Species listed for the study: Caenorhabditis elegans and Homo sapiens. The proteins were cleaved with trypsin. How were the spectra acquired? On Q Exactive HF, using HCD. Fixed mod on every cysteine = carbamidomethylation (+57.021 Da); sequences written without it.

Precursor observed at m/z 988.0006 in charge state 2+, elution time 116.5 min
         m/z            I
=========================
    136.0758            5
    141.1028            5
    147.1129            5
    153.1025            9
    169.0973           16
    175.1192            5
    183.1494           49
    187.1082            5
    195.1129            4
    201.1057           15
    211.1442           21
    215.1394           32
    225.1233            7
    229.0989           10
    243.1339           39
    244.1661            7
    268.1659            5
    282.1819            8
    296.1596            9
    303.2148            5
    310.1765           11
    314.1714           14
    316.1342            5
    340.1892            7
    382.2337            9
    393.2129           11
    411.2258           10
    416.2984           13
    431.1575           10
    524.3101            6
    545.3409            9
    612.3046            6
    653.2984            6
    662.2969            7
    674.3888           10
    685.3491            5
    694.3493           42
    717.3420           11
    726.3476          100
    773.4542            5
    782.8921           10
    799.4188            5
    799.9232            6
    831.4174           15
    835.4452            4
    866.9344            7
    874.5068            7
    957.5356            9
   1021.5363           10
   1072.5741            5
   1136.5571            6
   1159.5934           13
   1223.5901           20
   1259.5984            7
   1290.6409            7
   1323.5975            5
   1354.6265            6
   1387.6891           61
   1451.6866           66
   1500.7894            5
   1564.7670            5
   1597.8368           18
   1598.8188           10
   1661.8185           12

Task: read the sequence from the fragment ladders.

Precursor m/z 988.0006 at 2+ works out to 1973.987 Da neutral mass.

y ions: C-terminus first, starting mass water plus a proton (19.018):
y1 147.1129: +128.0951 = K
y2 303.2148: +156.1019 = R
y3 416.2984: +113.0836 = L/I
y4 545.3409: +129.0425 = E
y5 674.3888: +129.0479 = E
y6 773.4542: +99.0654 = V
y7 874.5068: +101.0526 = T
y8 1021.5363: +147.0295 = M(+15.99)
y9 1136.5571: +115.0208 = D
y10 1223.5901: +87.0330 = S
y11 1354.6265: +131.0364 = M
y12 1451.6866: +97.0601 = P
y13 1564.7670: +113.0804 = L/I
y14 1661.8185: +97.0515 = P
From the last y ion up to MH+: 313.18 = unidentified residues

b-ion ladder, read starting at the N-terminus, from a single proton (1.007):
b2 243.1339: +242.1266 = a gap that could be E + L/I, or K + N
b3 314.1714: +71.0375 = A
b4 411.2258: +97.0544 = P
b5 524.3101: +113.0843 = L/I

Partial sequence: [242.1266 Da]APLPMSDM[Oxidation]TVEELRK. L stands for leucine or isoleucine, which have the same mass.

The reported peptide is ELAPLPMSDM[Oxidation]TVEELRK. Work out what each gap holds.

242.1266: EL, 242.127 by calculation
Calculated mass 1973.980 Da; observed 1973.987 Da.

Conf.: 0.99
Fragment matches: y12++ = 726.3476, y12 = 1451.6866, y12-CH4SO = 1387.6891, int. PL-CO = 183.1494, y12-CH4SO++ = 694.3493, b2 = 243.1339, a2 = 215.1394, int. PL = 211.1442, y10 = 1223.5901, y14-CH4SO = 1597.8368, int. AP = 169.0973, y14++ = 831.4174, int. PM-CO = 201.1057, b3 = 314.1714, y10-CH4SO = 1159.5934, y3 = 416.2984, y14 = 1661.8185, b4-H2O = 393.2129, y12-H2O++ = 717.3420, int. PM = 229.0989, b4 = 411.2258, y5 = 674.3888, y8 = 1021.5363, int. PMSD = 431.1575, y13++ = 782.8921, b3-H2O = 296.1596, y8-CH4SO = 957.5356, y4 = 545.3409, int. LAP = 282.1819, y15++ = 866.9344, y11-CH4SO = 1290.6409, b2-H2O = 225.1233, y7 = 874.5068, b5 = 524.3101, y10++ = 612.3046, y11 = 1354.6265, y9 = 1136.5571, y14-CH4SO++ M+1 = 799.9232, int. PMS = 316.1342, y1 = 147.1129, y14-CH4SO++ = 799.4188, y6 = 773.4542, int. AP-CO = 141.1028, y2 = 303.2148, y13 = 1564.7670